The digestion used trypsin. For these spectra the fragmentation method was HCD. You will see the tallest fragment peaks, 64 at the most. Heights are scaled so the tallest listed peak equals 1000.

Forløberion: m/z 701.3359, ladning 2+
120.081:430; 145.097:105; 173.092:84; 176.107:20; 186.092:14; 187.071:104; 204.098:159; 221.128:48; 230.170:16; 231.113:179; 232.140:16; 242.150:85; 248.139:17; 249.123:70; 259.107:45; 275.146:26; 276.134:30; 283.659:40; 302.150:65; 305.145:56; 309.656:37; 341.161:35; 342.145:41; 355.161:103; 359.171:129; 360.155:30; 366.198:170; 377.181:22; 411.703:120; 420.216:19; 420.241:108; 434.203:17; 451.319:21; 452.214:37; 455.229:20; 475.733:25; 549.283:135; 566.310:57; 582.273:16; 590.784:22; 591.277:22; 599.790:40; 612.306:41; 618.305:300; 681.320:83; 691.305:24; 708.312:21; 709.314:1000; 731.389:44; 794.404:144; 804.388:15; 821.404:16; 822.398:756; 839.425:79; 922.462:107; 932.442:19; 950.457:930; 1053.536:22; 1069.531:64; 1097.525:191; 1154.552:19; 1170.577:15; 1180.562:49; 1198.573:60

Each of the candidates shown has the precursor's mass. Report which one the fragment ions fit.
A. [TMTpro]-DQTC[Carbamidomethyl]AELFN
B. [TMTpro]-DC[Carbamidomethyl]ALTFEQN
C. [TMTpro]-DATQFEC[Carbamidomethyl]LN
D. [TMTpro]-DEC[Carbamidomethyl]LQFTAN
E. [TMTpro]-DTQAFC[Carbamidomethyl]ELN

Chosen: D ([TMTpro]-DEC[Carbamidomethyl]LQFTAN). Series b and y, matched ions: 1 for A, 2 for B, 1 for C, 10 for D and 1 for E.

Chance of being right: 0.99
Annotated peaks: immonium F (120.08); TA-CO internal (145.10); TA internal (173.09); y2-NH3 (187.07); y2 (204.10); FT-CO internal (221.13); FT-H2O internal (231.11); LQ internal (242.15); QF-CO internal (248.14); FT internal (249.12); QF internal (276.13); y3 (305.15); QFT-H2O internal (359.17); QFT internal (377.18); b1 (420.24); y4-H2O (434.20); y4 (452.21); b2 (549.28); a3 (681.32); b3-H2O (691.31); b3 (709.31); a4 (794.40); b4-H2O (804.39); b4 (822.40); a5 (922.46); b5-H2O (932.44); b5 (950.46); a6 (1069.53); b6 (1097.53); a7 (1170.58); b7-H2O (1180.56); b7 (1198.57)